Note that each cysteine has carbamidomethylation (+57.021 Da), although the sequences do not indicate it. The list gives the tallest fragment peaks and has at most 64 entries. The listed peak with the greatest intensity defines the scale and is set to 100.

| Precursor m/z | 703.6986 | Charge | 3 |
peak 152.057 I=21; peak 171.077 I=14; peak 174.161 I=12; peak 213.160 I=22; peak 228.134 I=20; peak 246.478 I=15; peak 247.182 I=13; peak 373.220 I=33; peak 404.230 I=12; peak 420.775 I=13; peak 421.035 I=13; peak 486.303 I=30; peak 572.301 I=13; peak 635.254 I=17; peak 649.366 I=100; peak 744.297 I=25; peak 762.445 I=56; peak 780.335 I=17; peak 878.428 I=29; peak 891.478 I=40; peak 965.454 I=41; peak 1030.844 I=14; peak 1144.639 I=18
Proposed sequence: RDYLCAVSPDGLIYLPTR
Estimated confidence: 90%
Alternatives: nothing close
Mods: only the fixed ones | Error: +0.7 ppm | Intensity explained: 52% | Bonds covered: 6 of 17 | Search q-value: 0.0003 | From protein: rRNA biogenesis protein RRP5 (let-716, Q18038) | Protein positions: 900-917 | Protein's organism: Caenorhabditis elegans
Fragment assignments: 373.220 y3 +PTR, 486.303 y4 +L, 649.366 y5 +Y, 762.445 y6 +I, 1144.639 y10, 878.428 b7, 965.454 b8 +S

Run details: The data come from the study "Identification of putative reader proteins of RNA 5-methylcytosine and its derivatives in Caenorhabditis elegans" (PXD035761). The biological material was derived from Caenorhabditis elegans. Sample conditions: material: whole worm lysate, RNA bait pulldown; time: gravid adult; medium: NGM plates with E. coli HB101. enzyme=trypsin. Acquisition instrument: Q Exactive. Fragment m/z values are singly charged equivalents where a charge could be assigned, and as recorded otherwise.